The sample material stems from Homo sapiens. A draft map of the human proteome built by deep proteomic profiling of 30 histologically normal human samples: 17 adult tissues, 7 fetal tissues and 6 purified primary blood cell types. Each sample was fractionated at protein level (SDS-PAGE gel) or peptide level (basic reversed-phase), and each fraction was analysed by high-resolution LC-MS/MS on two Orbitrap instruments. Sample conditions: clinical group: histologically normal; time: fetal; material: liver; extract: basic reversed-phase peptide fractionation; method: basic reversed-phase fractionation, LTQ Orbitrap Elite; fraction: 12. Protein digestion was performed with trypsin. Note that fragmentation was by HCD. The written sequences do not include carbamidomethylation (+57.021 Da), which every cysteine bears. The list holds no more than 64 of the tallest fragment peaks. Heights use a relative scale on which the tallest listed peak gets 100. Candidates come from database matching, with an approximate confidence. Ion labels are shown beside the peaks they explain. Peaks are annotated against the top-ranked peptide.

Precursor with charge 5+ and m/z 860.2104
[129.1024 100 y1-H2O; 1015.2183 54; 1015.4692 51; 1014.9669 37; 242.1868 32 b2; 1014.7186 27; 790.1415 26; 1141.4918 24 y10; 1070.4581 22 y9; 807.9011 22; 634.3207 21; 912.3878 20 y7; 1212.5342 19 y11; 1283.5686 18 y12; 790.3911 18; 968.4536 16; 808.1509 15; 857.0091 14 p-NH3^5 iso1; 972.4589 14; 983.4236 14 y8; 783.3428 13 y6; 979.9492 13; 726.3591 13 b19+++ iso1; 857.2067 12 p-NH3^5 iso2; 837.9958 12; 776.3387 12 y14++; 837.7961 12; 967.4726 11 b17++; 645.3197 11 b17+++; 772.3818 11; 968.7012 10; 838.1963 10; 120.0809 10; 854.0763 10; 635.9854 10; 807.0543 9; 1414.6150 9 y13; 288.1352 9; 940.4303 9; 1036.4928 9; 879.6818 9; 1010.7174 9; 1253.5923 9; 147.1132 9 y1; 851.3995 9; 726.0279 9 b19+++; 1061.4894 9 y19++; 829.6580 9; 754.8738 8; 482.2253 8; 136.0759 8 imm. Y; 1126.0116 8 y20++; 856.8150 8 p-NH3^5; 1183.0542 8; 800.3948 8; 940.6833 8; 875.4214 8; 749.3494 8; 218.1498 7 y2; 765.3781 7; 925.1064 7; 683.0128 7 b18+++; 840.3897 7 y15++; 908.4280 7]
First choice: LKGELESSDQVREHTSHLEAELEKHMAAASAECQNYAK - strong, 90%
Cleavages seen: 16 of 37